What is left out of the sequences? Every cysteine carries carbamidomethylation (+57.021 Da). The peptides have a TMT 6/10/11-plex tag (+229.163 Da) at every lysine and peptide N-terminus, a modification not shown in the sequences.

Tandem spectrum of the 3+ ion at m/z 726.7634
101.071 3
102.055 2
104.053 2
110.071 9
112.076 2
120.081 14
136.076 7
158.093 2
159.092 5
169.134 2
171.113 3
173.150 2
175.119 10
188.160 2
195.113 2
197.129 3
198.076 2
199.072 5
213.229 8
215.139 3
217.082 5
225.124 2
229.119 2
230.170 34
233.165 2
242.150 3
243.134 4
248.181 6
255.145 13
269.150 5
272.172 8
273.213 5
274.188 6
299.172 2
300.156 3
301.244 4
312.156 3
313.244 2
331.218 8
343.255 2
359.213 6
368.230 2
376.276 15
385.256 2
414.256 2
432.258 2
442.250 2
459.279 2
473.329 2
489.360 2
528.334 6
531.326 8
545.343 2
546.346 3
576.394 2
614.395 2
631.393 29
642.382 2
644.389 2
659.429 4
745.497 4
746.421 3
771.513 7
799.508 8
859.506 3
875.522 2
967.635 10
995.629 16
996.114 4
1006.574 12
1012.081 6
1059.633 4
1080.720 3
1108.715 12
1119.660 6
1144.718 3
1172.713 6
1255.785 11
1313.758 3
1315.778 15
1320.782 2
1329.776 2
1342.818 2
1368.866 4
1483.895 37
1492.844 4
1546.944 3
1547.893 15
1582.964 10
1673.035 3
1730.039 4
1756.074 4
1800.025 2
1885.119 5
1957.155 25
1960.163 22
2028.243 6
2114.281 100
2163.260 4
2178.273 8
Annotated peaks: 102.055 (E immonium); 104.053 (M immonium); 120.081 (F immonium); 158.093 (y1-NH3); 175.119 (y1); 230.170 (tag ion); 255.145 (y2-NH3); 272.172 (y2); 331.218 (a1); 359.213 (b1); 368.230 (y3-NH3); 385.256 (y3); 432.258 (b3++); 442.250 (b2-CH4SO); 631.393 (y5); 746.421 (y6); 799.508 (b3-CH4SO); 859.506 (y7); 995.629 (b5-CH4SO); 1006.574 (y8); 1059.633 (b5); 1108.715 (b6-CH4SO); 1119.660 (y9); 1144.718 (a6); 1172.713 (b6); 1255.785 (b7-CH4SO); 1315.778 (y11); 1368.866 (b8-CH4SO); 1483.895 (b9-CH4SO); 1547.893 (b9); 1582.964 (b10-CH4SO); 1673.035 (y12); 1730.039 (b11-CH4SO); 1756.074 (y13-CH4SO); 2178.273 (prec)
Match: EM(+15.99)KPVIFLDVFLPR
Reliability: 0.99
Modified residues: oxidation on M2; Calculated mass: 2177.2688 Da; Mass error: -0.2 ppm; Intensity explained: 45%; Backbone bonds with an ion: 11 of 13; Source protein: DNA-dependent protein kinase catalytic subunit (PRKDC, P78527); Protein positions: 900-913; Organism: Homo sapiens; Observed mass: 2177.268 Da; Order taken from the database: P4-V5, V10-F11

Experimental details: Species sampled: Homo sapiens. Sample conditions: material: esophageal biopsy; multiplexed: Barrett's esophagus, paired adjacent normal and non-Barrett's control biopsies. Proteolytic enzyme: trypsin. MS instrument: Q Exactive HF-X. Fragment m/z values are singly charged equivalents where a charge could be assigned, and as recorded otherwise.